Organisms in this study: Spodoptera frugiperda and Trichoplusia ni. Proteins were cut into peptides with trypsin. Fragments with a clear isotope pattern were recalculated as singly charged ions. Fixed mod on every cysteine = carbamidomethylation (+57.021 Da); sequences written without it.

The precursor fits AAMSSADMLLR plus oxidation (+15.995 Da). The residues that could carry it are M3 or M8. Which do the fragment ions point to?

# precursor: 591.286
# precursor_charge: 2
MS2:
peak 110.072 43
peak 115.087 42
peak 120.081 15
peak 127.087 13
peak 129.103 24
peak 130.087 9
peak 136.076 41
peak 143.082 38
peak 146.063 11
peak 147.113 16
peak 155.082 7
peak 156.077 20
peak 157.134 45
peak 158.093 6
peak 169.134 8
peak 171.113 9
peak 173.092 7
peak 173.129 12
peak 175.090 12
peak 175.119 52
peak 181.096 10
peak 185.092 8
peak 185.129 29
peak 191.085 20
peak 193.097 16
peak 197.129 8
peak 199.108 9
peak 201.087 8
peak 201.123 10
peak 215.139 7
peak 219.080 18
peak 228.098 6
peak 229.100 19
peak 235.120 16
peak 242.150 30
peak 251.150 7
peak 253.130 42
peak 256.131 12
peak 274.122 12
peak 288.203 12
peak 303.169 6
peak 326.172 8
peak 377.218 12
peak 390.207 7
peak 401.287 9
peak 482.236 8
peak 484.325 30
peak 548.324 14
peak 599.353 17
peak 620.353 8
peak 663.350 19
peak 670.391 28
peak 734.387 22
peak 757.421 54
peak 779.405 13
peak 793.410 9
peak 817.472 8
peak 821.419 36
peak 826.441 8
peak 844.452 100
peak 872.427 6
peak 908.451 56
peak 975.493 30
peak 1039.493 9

Fits M8, not M3: y(6) at 734.387, y(7) at 821.419 and y(8) at 908.451. The site of modification is M8; the peptide is AAMSSADM(ox)LLR.

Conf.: 99%
Peak annotations: {"y(1)": 175.12, "y(2)": 288.20, "y(3)": 401.29, "y(4)": 548.32, "y(5)": 663.35, "y(6)": 734.39, "y(7)": 821.42, "y(8)": 908.45, "y(9)": 1039.49, "b(2)": 143.08, "b(3)": 274.12, "y(1)-NH3": 158.09, "y(4)-CH4SO": 484.33, "y(5)-CH4SO": 599.35, "y(6)-CH4SO": 670.39, "y(7)-CH4SO": 757.42, "y(8)-CH4SO": 844.45, "y(9)-CH4SO": 975.49, "a(2)": 115.09}